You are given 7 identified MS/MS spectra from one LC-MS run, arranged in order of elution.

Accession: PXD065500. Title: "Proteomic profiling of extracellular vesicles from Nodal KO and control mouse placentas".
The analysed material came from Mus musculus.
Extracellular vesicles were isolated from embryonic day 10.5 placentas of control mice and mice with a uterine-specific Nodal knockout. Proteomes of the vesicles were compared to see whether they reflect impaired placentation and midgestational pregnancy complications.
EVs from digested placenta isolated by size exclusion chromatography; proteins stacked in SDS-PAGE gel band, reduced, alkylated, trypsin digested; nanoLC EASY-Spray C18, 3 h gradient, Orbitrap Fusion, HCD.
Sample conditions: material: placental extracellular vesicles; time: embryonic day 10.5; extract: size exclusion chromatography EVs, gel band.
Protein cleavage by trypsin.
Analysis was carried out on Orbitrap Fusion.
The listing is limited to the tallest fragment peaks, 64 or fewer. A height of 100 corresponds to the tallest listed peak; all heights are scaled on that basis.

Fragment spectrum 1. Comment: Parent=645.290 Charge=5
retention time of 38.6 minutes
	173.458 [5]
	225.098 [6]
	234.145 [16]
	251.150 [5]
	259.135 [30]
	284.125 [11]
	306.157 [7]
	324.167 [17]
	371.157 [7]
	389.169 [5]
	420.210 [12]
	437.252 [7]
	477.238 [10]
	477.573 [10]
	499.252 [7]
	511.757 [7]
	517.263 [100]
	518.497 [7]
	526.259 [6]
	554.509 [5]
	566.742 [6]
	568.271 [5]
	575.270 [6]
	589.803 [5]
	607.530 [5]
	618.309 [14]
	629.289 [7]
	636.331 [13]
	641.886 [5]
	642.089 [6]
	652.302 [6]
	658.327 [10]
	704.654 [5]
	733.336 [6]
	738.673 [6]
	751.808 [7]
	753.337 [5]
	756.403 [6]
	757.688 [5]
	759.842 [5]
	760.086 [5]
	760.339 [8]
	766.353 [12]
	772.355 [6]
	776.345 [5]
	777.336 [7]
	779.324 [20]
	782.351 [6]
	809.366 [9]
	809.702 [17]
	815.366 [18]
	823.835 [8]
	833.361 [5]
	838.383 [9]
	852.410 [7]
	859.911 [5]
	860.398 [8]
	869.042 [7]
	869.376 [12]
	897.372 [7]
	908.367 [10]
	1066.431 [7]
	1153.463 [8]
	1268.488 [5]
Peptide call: VSHITFAHEVGHNFGSPHDSGTEC[+58.0055]TPGESK - highly likely, 90%
Peaks accounted for:
- 517.26: y5+
- 259.14: y5++
- 779.32: y7+
- 815.37: b23+++
- 324.17: b3+
- 234.15: y2+
- 618.31: y6+
- 869.38: b24+++ isotope
- 420.21: y4+
- 284.13: internal PGE
- 658.33: b12++
- 477.57: b13+++ isotope
- 908.37: y8+
- 477.24: b13+++
- 823.84: y16++
- 1153.46: y11+
- 751.81: y14++
- 1066.43: y10+
- 437.25: b4+
- 499.25: y5-H2O+
- 777.34: y22+++
- 511.76: b9++
- 306.16: b3-H2O+
- 371.16: internal PGES
- 869.04: b24+++
- 852.41: b16-NH3++
- 897.37: y17++
- 756.40: b7+
- 772.36: b22+++
- 526.26: b14+++
- 738.67: b21+++
- 642.09: prec-NH3^5 isotope
- 225.10: internal SH
- 1268.49: y12+
- 641.89: prec-NH3^5
- 251.15: internal HI
- 589.80: b11++

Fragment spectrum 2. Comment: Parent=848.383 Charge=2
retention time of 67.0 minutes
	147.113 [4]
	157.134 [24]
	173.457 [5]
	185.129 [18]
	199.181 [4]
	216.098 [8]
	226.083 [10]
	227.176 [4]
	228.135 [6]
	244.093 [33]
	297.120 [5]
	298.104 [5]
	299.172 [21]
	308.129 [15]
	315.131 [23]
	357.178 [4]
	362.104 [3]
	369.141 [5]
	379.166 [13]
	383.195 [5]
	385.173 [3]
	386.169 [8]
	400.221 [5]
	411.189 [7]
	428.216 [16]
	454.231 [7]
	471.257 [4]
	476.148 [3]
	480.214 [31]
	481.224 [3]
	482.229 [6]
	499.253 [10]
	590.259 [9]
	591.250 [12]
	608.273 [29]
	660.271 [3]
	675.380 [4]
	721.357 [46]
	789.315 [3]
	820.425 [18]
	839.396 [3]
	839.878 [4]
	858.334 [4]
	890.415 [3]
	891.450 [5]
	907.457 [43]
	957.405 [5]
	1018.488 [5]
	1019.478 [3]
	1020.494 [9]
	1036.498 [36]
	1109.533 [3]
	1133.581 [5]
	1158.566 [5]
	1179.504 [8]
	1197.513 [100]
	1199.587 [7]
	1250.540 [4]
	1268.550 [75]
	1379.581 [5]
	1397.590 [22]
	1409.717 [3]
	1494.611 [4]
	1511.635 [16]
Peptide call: ALNEAC[+58.0055]ESVIQTAC[+58.0055]K - highly likely, 90%
Peaks accounted for:
- 1197.51: y10+
- 1268.55: y11+
- 721.36: y6+
- 907.46: y8+
- 1036.50: y9+
- 244.09: internal NE
- 480.21: y4+
- 608.27: y5+
- 157.13: a2+
- 315.13: internal NEA
- 1397.59: y12+
- 299.17: b3+
- 820.43: y7+
- 185.13: b2+
- 1511.64: y13+
- 428.22: b4+
- 308.13: y2+
- 379.17: y3+
- 591.25: y5-NH3+
- 226.08: internal NE-H2O
- 499.25: b5+
- 590.26: y5-H2O+
- 216.10: internal NE-CO
- 1179.50: y10-H2O+
- 454.23: y8++
- 411.19: b4-NH3+
- 228.14: internal LN
- 482.23: b5-NH3+
- 1379.58: y12-H2O+
- 297.12: internal NEA-H2O
- 400.22: a4+
- 1018.49: y9-H2O+
- 957.41: b9-H2O+
- 1494.61: y13-NH3+
- 147.11: y1+
- 1250.54: y11-H2O+
- 357.18: internal LNE
- 839.88: prec-NH3++
- 471.26: a5+
- 858.33: b8-H2O+
- 481.22: y4+ isotope
- 789.32: b7+
- 476.15: internal NEAC[+58.0055]
- 660.27: b6+
- 1019.48: y9-NH3+
- 362.10: internal EAC[+58.0055]

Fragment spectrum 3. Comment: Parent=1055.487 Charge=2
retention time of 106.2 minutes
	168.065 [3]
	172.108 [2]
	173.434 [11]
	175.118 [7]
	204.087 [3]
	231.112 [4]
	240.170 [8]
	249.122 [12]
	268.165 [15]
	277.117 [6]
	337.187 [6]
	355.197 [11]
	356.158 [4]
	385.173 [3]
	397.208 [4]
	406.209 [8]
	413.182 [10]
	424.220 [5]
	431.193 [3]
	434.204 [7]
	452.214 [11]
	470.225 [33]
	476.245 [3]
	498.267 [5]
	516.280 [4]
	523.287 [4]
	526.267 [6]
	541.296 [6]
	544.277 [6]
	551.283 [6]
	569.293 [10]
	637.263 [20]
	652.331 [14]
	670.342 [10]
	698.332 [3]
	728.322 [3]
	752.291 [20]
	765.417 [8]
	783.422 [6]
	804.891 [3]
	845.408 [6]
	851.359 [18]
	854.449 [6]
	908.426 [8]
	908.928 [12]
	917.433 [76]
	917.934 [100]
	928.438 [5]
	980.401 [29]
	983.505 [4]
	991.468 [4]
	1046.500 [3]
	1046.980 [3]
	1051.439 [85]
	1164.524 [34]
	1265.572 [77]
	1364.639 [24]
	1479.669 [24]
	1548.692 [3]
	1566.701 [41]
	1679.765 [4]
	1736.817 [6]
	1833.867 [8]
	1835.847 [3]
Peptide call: EFPGLSDVTIAEVDC[+58.0055]TAER - highly likely, 90%
Peaks accounted for:
- 917.93: y17++ isotope
- 1051.44: y9+
- 1265.57: y11+
- 917.43: y17++
- 1566.70: y14+
- 1164.52: y10+
- 470.23: internal PGLSD
- 980.40: y8+
- 1364.64: y12+
- 1479.67: y13+
- 637.26: y5+
- 752.29: y6+
- 851.36: y7+
- 268.17: internal PGL
- 908.93: y17-NH3++
- 249.12: a2+
- 355.20: internal PGLS
- 569.29: internal PGLSDV
- 413.18: b4-H2O+
- 908.43: y17-H2O++
- 1833.87: y17+
- 175.12: y1+
- 845.41: b8+
- 1736.82: y16+
- 544.28: b5+
- 526.27: b5-H2O+
- 277.12: b2+
- 928.44: b9-H2O+
- 516.28: a5+
- 356.16: b3-H2O+
- 728.32: b7-H2O+
- 1548.69: y14-H2O+
- 431.19: b4+
- 476.25: y4+
- 1046.98: prec-NH3++

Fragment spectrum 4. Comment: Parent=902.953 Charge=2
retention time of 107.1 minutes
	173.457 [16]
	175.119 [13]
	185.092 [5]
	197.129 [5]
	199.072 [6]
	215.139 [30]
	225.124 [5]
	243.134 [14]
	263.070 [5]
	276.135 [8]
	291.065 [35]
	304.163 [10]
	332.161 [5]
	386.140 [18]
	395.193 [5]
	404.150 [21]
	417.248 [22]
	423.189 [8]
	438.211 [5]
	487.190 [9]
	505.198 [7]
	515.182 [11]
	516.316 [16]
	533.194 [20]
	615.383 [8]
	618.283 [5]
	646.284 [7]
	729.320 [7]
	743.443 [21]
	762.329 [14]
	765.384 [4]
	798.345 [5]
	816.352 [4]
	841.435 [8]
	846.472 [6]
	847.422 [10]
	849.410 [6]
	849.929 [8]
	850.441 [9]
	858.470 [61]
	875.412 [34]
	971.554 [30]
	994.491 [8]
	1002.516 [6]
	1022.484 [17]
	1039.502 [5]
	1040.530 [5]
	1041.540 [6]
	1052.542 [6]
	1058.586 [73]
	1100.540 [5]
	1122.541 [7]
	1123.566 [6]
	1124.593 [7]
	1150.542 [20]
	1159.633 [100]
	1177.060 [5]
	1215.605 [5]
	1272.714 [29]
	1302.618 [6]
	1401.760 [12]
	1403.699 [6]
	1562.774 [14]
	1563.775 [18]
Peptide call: EIC[+58.0055]ELTSIDQVVLER - highly likely, 90%
Peaks accounted for:
- 1159.63: y10+
- 1058.59: y9+
- 858.47: y7+
- 291.07: internal C[+58.0055]E
- 971.55: y8+
- 215.14: a2+
- 1272.71: y11+
- 417.25: y3+
- 404.15: b3+
- 743.44: y6+
- 533.19: b4+
- 386.14: b3-H2O+
- 1563.78: y13+ isotope
- 516.32: y4+
- 1562.77: y13+
- 243.13: b2+
- 175.12: y1+
- 1401.76: y12+
- 515.18: b4-H2O+
- 304.16: y2+
- 615.38: y5+
- 841.44: y7-NH3+
- 729.32: b6-H2O+
- 505.20: a4+
- 263.07: internal C[+58.0055]E-CO
- 225.12: b2-H2O+
- 816.35: b7-H2O+

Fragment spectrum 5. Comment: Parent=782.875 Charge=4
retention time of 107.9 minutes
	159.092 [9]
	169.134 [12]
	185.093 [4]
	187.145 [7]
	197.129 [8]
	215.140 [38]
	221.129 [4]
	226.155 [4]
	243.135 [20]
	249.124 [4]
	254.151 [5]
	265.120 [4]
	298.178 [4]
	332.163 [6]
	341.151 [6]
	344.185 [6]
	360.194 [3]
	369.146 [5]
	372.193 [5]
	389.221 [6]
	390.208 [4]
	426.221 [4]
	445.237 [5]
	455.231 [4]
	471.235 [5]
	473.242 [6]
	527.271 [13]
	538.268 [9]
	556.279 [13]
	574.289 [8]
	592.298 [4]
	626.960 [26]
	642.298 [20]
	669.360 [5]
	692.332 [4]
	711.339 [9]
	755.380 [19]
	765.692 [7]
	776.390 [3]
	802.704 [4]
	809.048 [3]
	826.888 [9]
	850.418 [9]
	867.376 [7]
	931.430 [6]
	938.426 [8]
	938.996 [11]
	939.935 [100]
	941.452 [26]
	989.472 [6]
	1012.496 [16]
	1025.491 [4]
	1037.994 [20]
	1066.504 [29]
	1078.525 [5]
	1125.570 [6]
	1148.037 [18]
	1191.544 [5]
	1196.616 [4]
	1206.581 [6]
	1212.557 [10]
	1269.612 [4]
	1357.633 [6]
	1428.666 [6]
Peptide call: EIFTTLEYGPVPESHAC[+58.0055]ALAWLDTHNR - highly likely, 90%
Peaks accounted for:
- 939.94: y16++
- 215.14: a2+
- 1066.50: y19++
- 626.96: y16+++
- 941.45: y7+
- 243.14: b2+
- 642.30: y5+
- 1037.99: y18++
- 755.38: y6+
- 1148.04: y20++
- 1012.50: y8+
- 527.27: y4+
- 169.13: internal PV-CO
- 1212.56: y21++
- 159.09: Imm-W
- 711.34: y19+++
- 826.89: y14++
- 574.29: b5-H2O+
- 197.13: internal PV
- 765.69: y20+++
- 1357.63: y11+
- 931.43: y16-NH3++
- 473.24: b4-H2O+
- 989.47: y17++
- 344.19: internal TLE
- 1428.67: y12+
- 1125.57: y9+
- 471.24: y7++
- 445.24: internal TTLE
- 254.15: internal GPV
- 372.19: b3-H2O+
- 390.21: b3+
- 592.30: b5+
- 1196.62: y10+
- 249.12: internal FT
- 692.33: y18+++
- 426.22: y3+
- 221.13: internal FT-CO

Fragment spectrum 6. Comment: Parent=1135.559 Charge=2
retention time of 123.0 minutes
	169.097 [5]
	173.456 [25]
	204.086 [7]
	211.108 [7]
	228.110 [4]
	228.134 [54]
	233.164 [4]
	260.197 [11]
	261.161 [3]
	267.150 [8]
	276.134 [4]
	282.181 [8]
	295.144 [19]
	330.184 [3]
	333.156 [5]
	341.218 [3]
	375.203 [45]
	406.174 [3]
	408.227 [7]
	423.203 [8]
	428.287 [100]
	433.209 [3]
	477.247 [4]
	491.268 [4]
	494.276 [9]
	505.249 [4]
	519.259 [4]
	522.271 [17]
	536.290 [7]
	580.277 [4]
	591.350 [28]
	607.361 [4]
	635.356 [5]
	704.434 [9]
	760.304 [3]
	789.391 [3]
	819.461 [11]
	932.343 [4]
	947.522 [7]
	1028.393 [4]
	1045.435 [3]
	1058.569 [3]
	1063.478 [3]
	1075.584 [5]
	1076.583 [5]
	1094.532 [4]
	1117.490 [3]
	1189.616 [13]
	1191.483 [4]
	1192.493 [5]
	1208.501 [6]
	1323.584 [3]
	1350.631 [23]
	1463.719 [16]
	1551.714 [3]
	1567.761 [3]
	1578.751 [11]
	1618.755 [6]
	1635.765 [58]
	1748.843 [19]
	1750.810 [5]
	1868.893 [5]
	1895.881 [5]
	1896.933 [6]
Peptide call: VQFFIGDLC[+58.0055]NQQDLYPALK - highly likely, 90%
Peaks accounted for:
- 428.29: y4+
- 1635.77: y14+
- 228.13: b2+
- 375.20: b3+
- 591.35: y5+
- 1350.63: y11+
- 1748.84: y15+
- 295.14: internal FF
- 522.27: b4+
- 1463.72: y12+
- 1189.62: y10+
- 260.20: y2+
- 1578.75: y13+
- 819.46: y7+
- 494.28: a4+
- 704.43: y6+
- 282.18: internal PAL
- 423.20: internal QFF
- 267.15: internal FF-CO
- 947.52: y8+
- 536.29: internal QFFI
- 408.23: internal FFI
- 211.11: b2-NH3+
- 1618.76: y14-NH3+
- 635.36: b5+
- 169.10: internal PA
- 1076.58: y9+ isotope
- 1075.58: y9+
- 607.36: a5+
- 276.13: internal QF
- 505.25: b4-NH3+
- 233.16: internal FI-CO
- 433.21: internal FIGD
- 261.16: internal FI
- 789.39: b7-H2O+

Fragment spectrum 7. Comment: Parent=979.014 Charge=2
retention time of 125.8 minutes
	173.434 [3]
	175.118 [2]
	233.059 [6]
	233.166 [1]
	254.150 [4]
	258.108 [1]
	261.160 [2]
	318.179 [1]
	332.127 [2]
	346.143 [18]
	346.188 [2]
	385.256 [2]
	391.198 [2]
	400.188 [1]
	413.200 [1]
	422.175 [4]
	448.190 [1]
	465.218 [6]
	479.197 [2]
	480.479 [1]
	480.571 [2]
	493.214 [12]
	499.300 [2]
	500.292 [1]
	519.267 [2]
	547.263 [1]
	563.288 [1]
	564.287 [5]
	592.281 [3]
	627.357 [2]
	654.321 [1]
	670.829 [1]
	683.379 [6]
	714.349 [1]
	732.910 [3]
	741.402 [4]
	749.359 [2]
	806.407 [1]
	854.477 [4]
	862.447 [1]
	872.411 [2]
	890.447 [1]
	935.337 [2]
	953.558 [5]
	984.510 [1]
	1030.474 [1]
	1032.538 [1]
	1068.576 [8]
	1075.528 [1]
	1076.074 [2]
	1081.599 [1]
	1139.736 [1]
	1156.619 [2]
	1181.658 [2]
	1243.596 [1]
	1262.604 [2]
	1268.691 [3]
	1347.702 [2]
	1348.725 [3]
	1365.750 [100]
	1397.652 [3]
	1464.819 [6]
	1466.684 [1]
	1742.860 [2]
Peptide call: AC[+58.0055]LFVPSIDVLNQNPLR - highly likely, 90%
Peaks accounted for:
- 1365.75: y12+
- 346.14: b3+
- 493.21: b4+
- 1068.58: y9+
- 233.06: b2+
- 1464.82: y13+
- 465.22: a4+
- 683.38: y12++
- 953.56: y8+
- 564.29: a5+
- 854.48: y7+
- 422.18: internal C[+58.0055]LF
- 741.40: y6+
- 592.28: b5+
- 1268.69: y11+
- 1348.73: y12-NH3+
- 732.91: y13++
- 175.12: y1+
- 1181.66: y10+
- 385.26: y3+
- 627.36: y5+
- 261.16: internal LF
- 499.30: y4+
- 413.20: internal PSID
- 233.17: internal LF-CO